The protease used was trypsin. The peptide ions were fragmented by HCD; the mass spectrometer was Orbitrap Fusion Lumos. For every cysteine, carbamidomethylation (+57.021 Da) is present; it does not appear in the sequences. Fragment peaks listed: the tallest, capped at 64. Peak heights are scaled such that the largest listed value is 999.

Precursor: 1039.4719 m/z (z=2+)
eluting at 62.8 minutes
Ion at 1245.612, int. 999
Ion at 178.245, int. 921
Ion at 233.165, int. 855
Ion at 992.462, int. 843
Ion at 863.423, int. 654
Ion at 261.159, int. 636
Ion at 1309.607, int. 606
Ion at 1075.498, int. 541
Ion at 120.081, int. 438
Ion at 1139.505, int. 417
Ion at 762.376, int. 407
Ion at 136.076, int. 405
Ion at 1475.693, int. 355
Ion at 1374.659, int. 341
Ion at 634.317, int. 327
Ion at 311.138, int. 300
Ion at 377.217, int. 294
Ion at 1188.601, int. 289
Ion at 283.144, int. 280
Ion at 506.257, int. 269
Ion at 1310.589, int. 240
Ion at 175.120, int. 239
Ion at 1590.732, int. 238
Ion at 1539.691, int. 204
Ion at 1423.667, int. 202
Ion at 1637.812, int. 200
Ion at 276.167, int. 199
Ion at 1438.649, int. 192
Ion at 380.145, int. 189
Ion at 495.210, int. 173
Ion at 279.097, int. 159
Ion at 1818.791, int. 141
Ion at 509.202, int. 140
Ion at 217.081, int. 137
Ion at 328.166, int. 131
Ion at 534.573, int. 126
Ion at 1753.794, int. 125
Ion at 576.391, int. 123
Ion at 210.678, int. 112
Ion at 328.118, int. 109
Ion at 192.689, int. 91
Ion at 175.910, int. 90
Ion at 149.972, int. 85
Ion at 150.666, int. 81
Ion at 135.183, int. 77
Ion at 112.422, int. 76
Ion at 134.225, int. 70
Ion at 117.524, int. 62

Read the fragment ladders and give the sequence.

The precursor has m/z 1039.4719 and charge 2+, which gives a neutral mass of 2076.929 Da.

Series: y; read from: C-terminus; start: water plus a proton (19.018):
y1 175.120: +156.102 = R
y2 276.167: +101.047 = T
y3 377.217: +101.050 = T
y4 506.257: +129.040 = E
y5 634.317: +128.060 = Q
y6 762.376: +128.059 = Q
y7 863.423: +101.047 = T
y8 992.462: +129.039 = E
y9 1139.505: +147.043 = M(+15.99)
y11 1309.607: +170.102 = a gap that may be A + V, or G + L/I (this step gives no order)
y12 1438.649: +129.042 = E
y13 1539.691: +101.042 = T
MH+ exceeds the last y ion by 538.25, corresponding to a gap (residues unknown)

From these steps alone: (538.25 Da)TE(170.102 Da)M[Oxidation]ETQQETTR.

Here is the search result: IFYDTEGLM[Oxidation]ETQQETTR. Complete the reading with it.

IFYD accounts for the 538.25 gap (calc. 538.243).
GL accounts for the 170.102 gap (calc. 170.106).
Whole peptide: calculated 2076.931 Da, measured 2076.929.

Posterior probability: 99%
Fragment matches: 175.120 [y1]; 276.167 [y2]; 377.217 [y3]; 506.257 [y4]; 634.317 [y5]; 762.376 [y6]; 863.423 [y7]; 992.462 [y8]; 1139.505 [y9]; 1309.607 [y11]; 1438.649 [y12]; 1539.691 [y13]; 261.159 [b2]; 1075.498 [y9-CH4SO]; 1245.612 [y11-CH4SO]; 1374.659 [y12-CH4SO]; 1475.693 [y13-CH4SO]; 1590.732 [y14-CH4SO]; 1753.794 [y15-CH4SO]; 233.165 [a2]; 217.081 [int(DT)]; 279.097 [int(YD)]; 283.144 [int(FY-CO)]; 311.138 [int(FY)]; 380.145 [int(YDT)]; 120.081 [immonium F]; 136.076 [immonium Y]